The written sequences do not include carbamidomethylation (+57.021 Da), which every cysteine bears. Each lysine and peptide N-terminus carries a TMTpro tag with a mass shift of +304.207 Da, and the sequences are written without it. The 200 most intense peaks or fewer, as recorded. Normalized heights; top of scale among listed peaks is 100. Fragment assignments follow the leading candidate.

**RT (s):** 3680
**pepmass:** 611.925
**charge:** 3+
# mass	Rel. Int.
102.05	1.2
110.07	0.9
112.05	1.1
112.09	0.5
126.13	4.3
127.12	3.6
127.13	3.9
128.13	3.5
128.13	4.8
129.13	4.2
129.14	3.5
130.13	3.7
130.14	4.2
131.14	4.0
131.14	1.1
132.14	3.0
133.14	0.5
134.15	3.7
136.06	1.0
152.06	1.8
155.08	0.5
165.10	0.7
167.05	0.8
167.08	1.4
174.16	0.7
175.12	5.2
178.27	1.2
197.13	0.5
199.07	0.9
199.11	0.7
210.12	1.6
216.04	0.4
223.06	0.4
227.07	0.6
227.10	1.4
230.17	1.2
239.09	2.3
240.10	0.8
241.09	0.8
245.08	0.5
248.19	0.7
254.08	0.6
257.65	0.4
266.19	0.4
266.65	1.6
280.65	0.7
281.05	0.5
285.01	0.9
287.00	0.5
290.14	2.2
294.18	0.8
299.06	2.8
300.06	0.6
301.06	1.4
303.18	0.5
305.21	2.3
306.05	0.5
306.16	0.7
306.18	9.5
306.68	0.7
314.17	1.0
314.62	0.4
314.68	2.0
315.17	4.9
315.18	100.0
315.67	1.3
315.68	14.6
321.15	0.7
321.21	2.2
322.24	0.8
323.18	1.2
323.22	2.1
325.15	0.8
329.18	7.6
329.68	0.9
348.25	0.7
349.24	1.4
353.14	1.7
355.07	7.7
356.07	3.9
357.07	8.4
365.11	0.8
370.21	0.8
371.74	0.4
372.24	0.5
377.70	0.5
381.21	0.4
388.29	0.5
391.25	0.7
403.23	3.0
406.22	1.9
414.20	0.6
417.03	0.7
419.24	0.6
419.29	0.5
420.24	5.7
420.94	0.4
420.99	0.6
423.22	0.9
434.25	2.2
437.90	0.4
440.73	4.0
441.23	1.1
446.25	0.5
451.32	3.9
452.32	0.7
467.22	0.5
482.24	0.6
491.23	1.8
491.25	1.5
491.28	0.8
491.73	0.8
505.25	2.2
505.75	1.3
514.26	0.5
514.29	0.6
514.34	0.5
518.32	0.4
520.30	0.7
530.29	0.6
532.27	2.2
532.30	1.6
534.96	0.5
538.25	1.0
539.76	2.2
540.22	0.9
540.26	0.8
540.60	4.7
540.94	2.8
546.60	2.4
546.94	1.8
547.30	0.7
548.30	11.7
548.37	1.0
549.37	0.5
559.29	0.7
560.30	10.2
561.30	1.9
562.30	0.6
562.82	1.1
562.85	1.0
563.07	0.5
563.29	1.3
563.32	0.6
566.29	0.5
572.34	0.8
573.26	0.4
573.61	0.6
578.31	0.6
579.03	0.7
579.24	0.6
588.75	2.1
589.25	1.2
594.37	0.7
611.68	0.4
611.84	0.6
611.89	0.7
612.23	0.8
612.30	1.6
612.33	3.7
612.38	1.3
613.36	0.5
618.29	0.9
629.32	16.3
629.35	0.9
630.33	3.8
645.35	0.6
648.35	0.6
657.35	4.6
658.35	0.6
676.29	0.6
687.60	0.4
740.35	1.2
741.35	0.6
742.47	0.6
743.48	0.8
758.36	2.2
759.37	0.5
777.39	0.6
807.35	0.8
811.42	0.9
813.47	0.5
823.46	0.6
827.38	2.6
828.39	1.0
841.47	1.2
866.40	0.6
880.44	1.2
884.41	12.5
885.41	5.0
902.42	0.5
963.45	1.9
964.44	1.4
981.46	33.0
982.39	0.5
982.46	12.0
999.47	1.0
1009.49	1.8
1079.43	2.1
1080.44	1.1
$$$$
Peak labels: y9-H3PO4 (981.46) | y5 (629.32) | y8-H3PO4 (884.41) | y9-H3PO4 isotope (982.46) | b3-H3PO4 (560.30) | b1 (420.24) | y1 (175.12) | y8-H3PO4 isotope (885.41) | y5^2+ (315.17) | reporter ion (128.13) | b4-H3PO4 (657.35) | reporter ion (126.13) | reporter ion (129.13) | reporter ion (130.14) | reporter ion (131.14) | reporter ion (127.13) | y5 isotope (630.33) | reporter ion (130.13) | reporter ion (134.15) | reporter ion (127.12) | reporter ion (129.14) | reporter ion (128.13) | reporter ion (132.14) | y3 (403.23) | y7-H3PO4 (827.38) | tag ion (305.21) | y10-H3PO4^2+ (539.76) | y4 (532.27) | y2 (290.14) | y6 (758.36) | y10^2+ (588.75) | y9 (1079.43) | b3-H3PO4 isotope (561.30) | y9-H3PO4^2+ (491.23) | y5^2+ isotope (315.67) | immonium E (102.05) | y6-H2O (740.35) | y10^2+ isotope (589.25) | y9 isotope (1080.44) | reporter ion (131.14) | y7-H3PO4 isotope (828.39) | y9^2+ (540.22) | b6-H3PO4 (811.42) | y10-H3PO4^2+ isotope (540.26) | b2 (491.28) | y9-H3PO4^2+ isotope (491.73) | y5-H2O^2+ (306.16) | y6-H2O isotope (741.35) | y7-H3PO4^2+ (414.20) | b4-H3PO4 isotope (658.35) | b3-H3PO4 2nd isotope (562.30) | y6 isotope (759.37) | y4-H2O (514.26) | reporter ion (133.14) | y8 (982.39) | immonium R-NH3 (112.09)
Peptide matches: {"DAS[+79.9663]PPGS[+79.9663]EPEIDR": "highly likely"}
Modifications: phosphorylation on S3 and phosphorylation on S7; Molecular formula: C64[13C]7H115N17[15N]2O33P2; Calculated mass: 1832.7555 Da; Explained intensity: 40%; Cleavages seen: 11 of 12; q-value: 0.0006; Precursor neutral mass: 1832.753 Da

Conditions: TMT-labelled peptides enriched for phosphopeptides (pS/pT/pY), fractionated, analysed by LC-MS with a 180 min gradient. Experimental condition: fraction: 1. Cleavage enzyme: trypsin. Fragmented by HCD.